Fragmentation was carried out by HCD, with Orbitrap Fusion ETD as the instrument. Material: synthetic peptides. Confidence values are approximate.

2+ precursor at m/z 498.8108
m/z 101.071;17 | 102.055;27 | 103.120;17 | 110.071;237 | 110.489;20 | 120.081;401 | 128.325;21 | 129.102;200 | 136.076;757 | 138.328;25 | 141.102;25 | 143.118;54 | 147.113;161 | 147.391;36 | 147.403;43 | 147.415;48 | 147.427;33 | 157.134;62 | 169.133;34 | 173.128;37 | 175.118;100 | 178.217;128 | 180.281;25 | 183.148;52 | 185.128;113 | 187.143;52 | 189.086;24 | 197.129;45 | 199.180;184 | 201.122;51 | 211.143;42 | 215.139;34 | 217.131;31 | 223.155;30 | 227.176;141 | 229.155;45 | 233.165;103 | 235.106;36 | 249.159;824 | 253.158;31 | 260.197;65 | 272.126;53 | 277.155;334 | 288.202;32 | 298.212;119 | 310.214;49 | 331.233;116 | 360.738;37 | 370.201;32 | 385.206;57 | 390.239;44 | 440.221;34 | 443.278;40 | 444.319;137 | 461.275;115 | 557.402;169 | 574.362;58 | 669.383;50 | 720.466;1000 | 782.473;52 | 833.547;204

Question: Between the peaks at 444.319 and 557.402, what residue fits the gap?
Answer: The residue mass of leucine or isoleucine (L/I) is 113.084, which matches the gap of 113.083.

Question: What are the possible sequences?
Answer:
#1 YLYLLALK (very strong)

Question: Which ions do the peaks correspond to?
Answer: 147.113 (y1), 260.197 (y2), 331.233 (y3), 444.319 (y4), 557.402 (y5), 720.466 (y6), 360.738 (y6++), 833.547 (y7), 277.155 (b2), 440.221 (b3), 129.102 (y1-H2O), 249.159 (a2), 157.134 (internal LA-CO), 185.128 (internal LA), 199.180 (internal LL-CO), 227.176 (internal LL), 298.212 (internal LLA), 390.239 (internal LYL), 461.275 (internal YLLA), 136.076 (imm(Y))

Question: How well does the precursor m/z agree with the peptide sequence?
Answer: Taking 498.8101 as the calculated m/z, the error equals +1.5 ppm.